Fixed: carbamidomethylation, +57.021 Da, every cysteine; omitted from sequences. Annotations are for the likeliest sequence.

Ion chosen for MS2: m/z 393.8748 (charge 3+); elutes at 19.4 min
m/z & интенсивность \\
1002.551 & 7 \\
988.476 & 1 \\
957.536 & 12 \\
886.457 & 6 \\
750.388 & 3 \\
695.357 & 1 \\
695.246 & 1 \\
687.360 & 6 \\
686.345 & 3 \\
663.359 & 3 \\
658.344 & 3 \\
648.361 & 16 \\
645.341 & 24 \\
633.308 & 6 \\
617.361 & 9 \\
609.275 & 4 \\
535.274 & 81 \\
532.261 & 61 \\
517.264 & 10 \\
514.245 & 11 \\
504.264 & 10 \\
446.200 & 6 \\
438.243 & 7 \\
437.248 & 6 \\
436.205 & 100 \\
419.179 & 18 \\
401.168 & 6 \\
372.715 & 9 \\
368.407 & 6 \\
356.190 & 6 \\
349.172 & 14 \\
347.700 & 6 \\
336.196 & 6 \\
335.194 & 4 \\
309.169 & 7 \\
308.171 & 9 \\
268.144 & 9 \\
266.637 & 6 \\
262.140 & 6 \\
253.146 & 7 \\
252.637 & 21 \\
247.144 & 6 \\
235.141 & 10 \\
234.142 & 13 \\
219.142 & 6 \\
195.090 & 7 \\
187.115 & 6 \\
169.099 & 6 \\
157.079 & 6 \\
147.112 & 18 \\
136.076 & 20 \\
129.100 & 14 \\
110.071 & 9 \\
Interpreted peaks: y1 = 147.11; y2 = 262.14; y3 = 349.17; y4 = 436.21; y5 = 535.27; y5²⁺ = 268.14; y6 = 648.36; b4 = 419.18; b5 = 532.26; b5²⁺ = 266.64; b6 = 645.34; b7²⁺ = 372.72; b10²⁺ = 517.26; b4-H2O = 401.17; b5-H2O = 514.25; int. HG = 195.09; int. HGL = 308.17; immonium H = 110.07
Interpretation: SHHGLIVSSDK [0.99]
Molecular formula: C50H82N16O17
Error: -1.5 ppm
Bond coverage: 7 of 10
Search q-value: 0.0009
Residues whose order the peaks leave open: S1-G4

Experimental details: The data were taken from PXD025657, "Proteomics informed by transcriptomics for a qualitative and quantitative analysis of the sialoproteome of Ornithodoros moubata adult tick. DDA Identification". Sample from Ornithodoros moubata. Experimental condition: material: saliva; time: adult. The protease here was trypsin. Instrument = TripleTOF 6600.